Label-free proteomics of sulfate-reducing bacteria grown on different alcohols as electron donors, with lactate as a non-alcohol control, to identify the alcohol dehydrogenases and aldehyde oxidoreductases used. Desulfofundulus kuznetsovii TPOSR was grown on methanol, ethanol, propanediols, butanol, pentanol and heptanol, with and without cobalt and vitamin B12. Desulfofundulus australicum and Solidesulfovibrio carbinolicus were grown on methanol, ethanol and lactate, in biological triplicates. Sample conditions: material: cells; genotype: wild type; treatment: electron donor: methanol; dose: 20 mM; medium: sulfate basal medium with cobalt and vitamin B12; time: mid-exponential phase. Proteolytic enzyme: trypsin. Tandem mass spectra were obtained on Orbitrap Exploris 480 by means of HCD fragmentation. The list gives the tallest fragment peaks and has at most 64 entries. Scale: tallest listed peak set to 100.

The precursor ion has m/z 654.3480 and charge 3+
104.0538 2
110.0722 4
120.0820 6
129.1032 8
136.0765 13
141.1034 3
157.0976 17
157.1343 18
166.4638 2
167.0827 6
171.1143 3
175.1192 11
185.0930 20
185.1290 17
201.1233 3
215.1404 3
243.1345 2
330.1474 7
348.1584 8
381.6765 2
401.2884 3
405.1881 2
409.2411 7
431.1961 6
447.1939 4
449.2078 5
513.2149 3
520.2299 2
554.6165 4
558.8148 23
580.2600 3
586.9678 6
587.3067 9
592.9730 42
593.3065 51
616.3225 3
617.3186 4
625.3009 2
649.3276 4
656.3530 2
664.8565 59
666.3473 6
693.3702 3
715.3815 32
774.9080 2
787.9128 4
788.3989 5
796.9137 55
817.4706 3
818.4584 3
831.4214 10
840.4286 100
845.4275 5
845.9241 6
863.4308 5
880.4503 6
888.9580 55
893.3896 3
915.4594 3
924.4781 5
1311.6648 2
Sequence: IAPSYTPDALDRMEILR
ID confidence: 0.99
Modifications: none | Elemental formula: C86H141N23O27S | Calculated monoisotopic mass: 1960.0088 Da | Backbone bonds with an ion: 11 of 16 | Protein match: ATP-grasp family protein (C3Y92_08250, A0A4V0YQR5) | Precursor neutral mass: 1960.022 Da | Order not fixed by the main ion series: A9-D11, R12-E14
Annotated peaks:
104.0538,Imm-M
136.0765,Imm-Y
157.0976,internal PS-CO
157.1343,a2
167.0827,internal PS-H2O
175.1192,y1
185.0930,internal PS
185.1290,b2
215.1404,internal EI-CO
243.1345,internal EI
330.1474,internal PSY-H2O
348.1584,internal PSY
401.2884,y3
409.2411,y6++
449.2078,internal PSYT
558.8148,y9++
592.9730,y15+++
593.3065,y15+++ M+1
616.3225,y10++
664.8565,y11++
715.3815,y12++
787.9128,y13-H2O++
788.3989,y13-NH3++
796.9137,y13++
817.4706,y6
831.4214,y14-H2O++
840.4286,y14++
880.4503,y15-NH3++
888.9580,y15++
924.4781,y16++
1311.6648,y11-NH3